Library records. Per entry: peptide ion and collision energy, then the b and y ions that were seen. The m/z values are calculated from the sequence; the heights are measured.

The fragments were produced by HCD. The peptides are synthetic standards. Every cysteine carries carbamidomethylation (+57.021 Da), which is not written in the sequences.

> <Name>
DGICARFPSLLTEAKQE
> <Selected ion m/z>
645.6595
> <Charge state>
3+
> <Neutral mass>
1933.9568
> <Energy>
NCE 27
   peak_mz     height      label
   148.060        999         y1
   286.140        333         b3
   353.174        222       y6++
   404.214        111         y3
   409.716        111       y7++
   475.251        333         y4
   502.735        222       b9++
   558.301        222      y10++
   559.277        444      b10++
   604.294        444         y5
   615.819        111      b11++
   666.342        111      b12++
   705.341        999         y6
   745.404        333      y13++
   818.425        333         y7
   820.377        222         b7
   825.419        888      y14++
   894.459        222      b16++
  1004.462        222         b9
  1117.546        333        b10

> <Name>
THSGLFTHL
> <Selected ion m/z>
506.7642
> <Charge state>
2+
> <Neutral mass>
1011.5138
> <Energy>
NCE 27
   peak_mz     height      label
   132.102         10         y1
   239.114        999         b2
   269.161        370         y2
   326.146        120         b3
   370.208        130         y3
   383.167         20         b4
   441.217        230       b8++
   456.240        370       y8++
   496.251         60         b5
   517.277         90         y4
   630.361         30         y5
   643.320        170         b6
   687.382        190         y6
   744.367        140         b7
   774.414        839         y7

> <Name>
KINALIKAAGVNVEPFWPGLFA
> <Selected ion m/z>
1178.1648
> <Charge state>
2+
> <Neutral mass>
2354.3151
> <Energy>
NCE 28
   peak_mz     height      label
   237.123         20         y2
   427.266         10         b4
   504.282        999         y5
   540.350         40         b5
   653.434         90         b6
   690.361        170         y6
   711.427         40      b14++
   759.954         30      b15++
   781.529         30         b7
   833.488         90      b16++
   852.567         50         b8
   923.604         70         b9
   926.528        230      b17++
   934.482        190         y8
   975.054         60      b18++
   980.625         10        b10
  1003.565         50      b19++
  1060.107        190      b20++
  1063.525         30         y9
  1079.693         80        b11
  1133.641        100      b21++
  1193.736         20        b12
  1292.805         40        b13
  1421.848        100        b14

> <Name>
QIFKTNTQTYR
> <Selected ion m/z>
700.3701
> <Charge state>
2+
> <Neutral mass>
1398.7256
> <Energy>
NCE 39
   peak_mz     height      label
   175.119        539         y1
   242.150         53         b2
   338.182        131         y2
   439.230        145         y3
   567.289        131         y4
   668.336        408         y5
   782.379        999         y6

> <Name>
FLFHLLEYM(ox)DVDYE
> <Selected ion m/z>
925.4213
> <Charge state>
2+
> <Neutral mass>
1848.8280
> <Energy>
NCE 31
   peak_mz     height      label
   148.060        439         y1
   261.160        252         b2
   311.124        999         y2
   545.287        296         b4
   605.802        143       b9++
   640.246        198         y5
   658.371        768         b5
   663.315        406      b10++
   770.363         88      b12++
   771.455        692         b6
   900.498        889         b7
  1063.561        549         b8
  1210.597        274         b9
  1325.623        659        b10
  1424.692        220        b11
  1539.719        527        b12

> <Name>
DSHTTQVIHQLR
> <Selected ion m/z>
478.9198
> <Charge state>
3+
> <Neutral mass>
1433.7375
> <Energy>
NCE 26
   peak_mz     height      label
   175.119         45         y1
   203.066         45         b2
   277.164        409       y4++
   288.203         45         y2
   333.706        182       y5++
   335.643         91       b6++
   340.125        136         b3
   383.240         45       y6++
   385.177         45       b7++
   416.262        318         y3
   441.173         91         b4
   447.269         91       y7++
   497.793        182       y8++
   510.249         91       b9++
   548.317        681       y9++
   553.320        999         y4
   574.278         45      b10++
   616.847        182      y10++
   666.405        318         y5
   670.279        272         b6
   765.473         91         y6
   769.348        409         b7
   882.432         91         b8

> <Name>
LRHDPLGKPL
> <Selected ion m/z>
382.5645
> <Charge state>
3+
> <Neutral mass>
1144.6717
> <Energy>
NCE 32
   peak_mz     height      label
   132.102         20         y1
   204.129        180       b3++
   229.155        999         y2
   261.643        589       b4++
   270.192        360         b2
   310.169        140       b5++
   312.708        200       y6++
   357.250         50         y3
   407.251        350         b3
   414.271        180         y4
   522.278        949         b4
   527.355        110         y5
   619.331        120         b5
   624.408         60         y6
   732.415         50         b6
   789.437        100         b7